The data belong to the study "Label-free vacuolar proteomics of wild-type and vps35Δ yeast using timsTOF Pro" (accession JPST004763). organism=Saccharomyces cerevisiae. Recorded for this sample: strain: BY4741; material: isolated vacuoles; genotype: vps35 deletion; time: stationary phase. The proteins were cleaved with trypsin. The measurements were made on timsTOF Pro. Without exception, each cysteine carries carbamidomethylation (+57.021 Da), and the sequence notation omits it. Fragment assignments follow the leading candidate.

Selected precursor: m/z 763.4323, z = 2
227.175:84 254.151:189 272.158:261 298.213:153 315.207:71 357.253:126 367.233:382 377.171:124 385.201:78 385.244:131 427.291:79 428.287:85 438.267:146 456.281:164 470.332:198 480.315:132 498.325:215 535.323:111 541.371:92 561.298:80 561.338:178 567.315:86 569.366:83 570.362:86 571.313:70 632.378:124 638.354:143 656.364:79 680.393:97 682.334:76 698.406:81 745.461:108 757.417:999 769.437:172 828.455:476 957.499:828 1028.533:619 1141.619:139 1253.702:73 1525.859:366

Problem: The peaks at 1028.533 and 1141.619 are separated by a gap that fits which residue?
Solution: Subtraction gives 113.086, which matches the residue mass of leucine or isoleucine (L/I) (113.084).

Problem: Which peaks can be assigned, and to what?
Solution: 227.175 int IL | 254.151 b3-H2O | 272.158 b3 | 298.213 int ILA | 367.233 b4-H2O | 385.244 b4 | 427.291 int LSIL | 470.332 a5 | 480.315 b5-H2O | 498.325 b5 | 541.371 a6 | 561.298 y5 | 569.366 b6 | 571.313 y11++ | 680.393 b7-H2O | 698.406 b7 | 757.417 y7 | 769.437 b8 | 828.455 y8 | 957.499 y9 | 1028.533 y10 | 1141.619 y11 | 1525.859 p

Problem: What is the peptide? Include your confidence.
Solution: ALSILAEAPVLASDR, almost certain

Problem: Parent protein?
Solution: 3-hydroxy-3-methylglutaryl-coenzyme A reductase 1 (HMG1, P12683), residues 652 to 666.